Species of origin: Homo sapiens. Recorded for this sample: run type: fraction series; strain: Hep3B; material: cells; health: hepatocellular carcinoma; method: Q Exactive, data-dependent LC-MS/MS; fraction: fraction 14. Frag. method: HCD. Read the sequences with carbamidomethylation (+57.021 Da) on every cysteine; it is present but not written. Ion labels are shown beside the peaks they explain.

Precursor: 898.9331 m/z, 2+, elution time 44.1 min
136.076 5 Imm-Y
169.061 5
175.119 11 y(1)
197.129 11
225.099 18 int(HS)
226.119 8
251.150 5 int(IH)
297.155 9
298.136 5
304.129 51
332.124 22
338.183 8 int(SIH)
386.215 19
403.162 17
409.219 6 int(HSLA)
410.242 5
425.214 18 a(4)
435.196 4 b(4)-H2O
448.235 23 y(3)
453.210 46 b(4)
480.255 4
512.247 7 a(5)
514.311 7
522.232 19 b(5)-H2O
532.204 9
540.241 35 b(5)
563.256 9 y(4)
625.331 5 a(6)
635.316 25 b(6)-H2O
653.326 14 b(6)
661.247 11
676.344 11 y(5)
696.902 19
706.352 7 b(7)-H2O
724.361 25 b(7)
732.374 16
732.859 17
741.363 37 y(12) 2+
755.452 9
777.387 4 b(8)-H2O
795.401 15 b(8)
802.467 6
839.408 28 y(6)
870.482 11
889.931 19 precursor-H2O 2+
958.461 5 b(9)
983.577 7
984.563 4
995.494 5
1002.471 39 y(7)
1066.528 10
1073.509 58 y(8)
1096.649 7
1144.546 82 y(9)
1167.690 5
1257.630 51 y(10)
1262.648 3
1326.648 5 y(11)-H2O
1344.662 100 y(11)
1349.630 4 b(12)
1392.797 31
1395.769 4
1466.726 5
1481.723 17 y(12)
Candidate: DSIHSLAAYYIDCIR
Probability: 0.99
Mods: only the fixed ones | Monoisotopic mass: 1795.8563 Da | Backbone bonds with an ion: 11 of 14 | From protein: Fatty acid synthase (FASN, P49327) | Location: 2280-2294 | Measured neutral mass: 1795.852 Da | Residues whose order the peaks leave open: D1-I3, C13-I14